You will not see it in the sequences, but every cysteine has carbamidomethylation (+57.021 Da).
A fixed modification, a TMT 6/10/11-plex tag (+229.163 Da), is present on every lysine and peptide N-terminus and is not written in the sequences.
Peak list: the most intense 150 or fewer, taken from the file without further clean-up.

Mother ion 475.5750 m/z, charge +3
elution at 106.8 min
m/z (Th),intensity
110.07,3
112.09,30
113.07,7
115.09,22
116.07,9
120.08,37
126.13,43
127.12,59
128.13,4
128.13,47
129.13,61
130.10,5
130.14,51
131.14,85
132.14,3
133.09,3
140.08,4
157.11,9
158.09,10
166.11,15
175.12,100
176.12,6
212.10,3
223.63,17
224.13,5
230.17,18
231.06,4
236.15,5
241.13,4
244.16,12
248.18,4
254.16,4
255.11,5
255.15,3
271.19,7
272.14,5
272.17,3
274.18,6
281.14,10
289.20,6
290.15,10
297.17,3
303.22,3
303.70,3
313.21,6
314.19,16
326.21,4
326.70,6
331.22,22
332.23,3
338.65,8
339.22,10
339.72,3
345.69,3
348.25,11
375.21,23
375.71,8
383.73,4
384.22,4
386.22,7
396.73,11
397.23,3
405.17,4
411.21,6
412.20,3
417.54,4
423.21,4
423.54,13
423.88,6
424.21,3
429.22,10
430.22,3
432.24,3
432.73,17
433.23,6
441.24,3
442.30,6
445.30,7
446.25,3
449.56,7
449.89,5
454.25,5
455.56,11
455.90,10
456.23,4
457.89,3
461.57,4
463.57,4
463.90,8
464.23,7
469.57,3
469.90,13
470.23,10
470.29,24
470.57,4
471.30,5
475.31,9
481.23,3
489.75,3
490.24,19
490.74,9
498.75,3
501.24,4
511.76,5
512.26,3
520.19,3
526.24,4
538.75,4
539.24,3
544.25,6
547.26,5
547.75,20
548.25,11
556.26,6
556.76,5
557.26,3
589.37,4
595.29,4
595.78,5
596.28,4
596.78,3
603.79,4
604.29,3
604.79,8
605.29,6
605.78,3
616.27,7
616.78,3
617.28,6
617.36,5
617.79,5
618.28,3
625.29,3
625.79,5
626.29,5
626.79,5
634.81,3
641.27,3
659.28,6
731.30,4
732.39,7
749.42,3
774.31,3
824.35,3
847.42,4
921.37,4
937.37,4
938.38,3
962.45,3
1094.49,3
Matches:
1) TRFDDDDRR 99%
Mods: only the fixed ones
Monoisotopic mass: 1423.7007 Da
Precursor error: +1.7 ppm
Explained intensity: 66%
Cleavages seen: 7 of 8
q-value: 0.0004
Organism: Mus musculus
Explained peaks:
| m/z | ion |
|---|---|
| 175.12 | y1 |
| 131.14 | tag reporter |
| 129.13 | tag reporter |
| 127.12 | tag reporter |
| 130.14 | tag reporter |
| 128.13 | tag reporter |
| 126.13 | tag reporter |
| 120.08 | Imm-F |
| 112.09 | Imm-R-NH3 |
| 470.29 | b2-NH3 |
| 375.21 | b4 2+ |
| 331.22 | b1 |
| 547.75 | b7 2+ |
| 490.24 | b6 2+ |
| 230.17 | whole tag |
| 223.63 | y3 2+ |
| 432.73 | b5 2+ |
| 314.19 | y2-NH3 |
| 166.11 | y2 2+ |
| 469.90 | prec-NH3 3+ |
| 244.16 | b2 2+ |
| 548.25 | b7 2+ 13C |
| 158.09 | y1-NH3 |
| 429.22 | y3-NH3 |
| 281.14 | y4 2+ |
| 470.23 | prec-NH3 3+ 13C |
| 490.74 | b6 2+ 13C |
| 157.11 | y1-H2O |
| 338.65 | y5 2+ |
| 375.71 | b4 2+ 13C |
| 732.39 | b4-NH3 |
| 433.23 | b5 2+ 13C |
| 313.21 | y2-H2O |
| 659.28 | y5-NH3 |
| 544.25 | y4-NH3 |
| 176.12 | y1 13C |
| 272.14 | y4-H2O 2+ |
| 471.30 | b2-NH3 13C |
| 224.13 | y3 2+ 13C |
| 617.36 | b3-NH3 |
| 231.06 | internal-DD |
| 470.57 | prec-NH3 3+ 13C2 |
| 538.75 | b7-H2O 2+ |
| 128.13 | tag reporter |
| 847.42 | b5-NH3 |
| 921.37 | y7-NH3 |
| 303.22 | a1 |
| 469.57 | prec-H2O 3+ |
| 332.23 | b1 13C |
| 446.25 | y3 |
| 1094.49 | b7 |
| 962.45 | b6-NH3 |
| 430.22 | y3-NH3 13C |
| 774.31 | y6-NH3 |
| 539.24 | b7-NH3 2+ |
| 749.42 | b4 |
| 132.14 | tag reporter 13C |
| 481.23 | b6-H2O 2+ |

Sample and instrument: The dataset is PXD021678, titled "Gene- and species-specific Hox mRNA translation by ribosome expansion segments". Organism: Mus musculus. Recorded for this sample: strain: C3H/10T1/2; material: cell lysate; extract: 4xS1m aptamer RNA pulldown, RNase A eluate. Digestion of the proteins employed trypsin. MS2 spectra: HCD, acquired on LTQ Orbitrap Elite.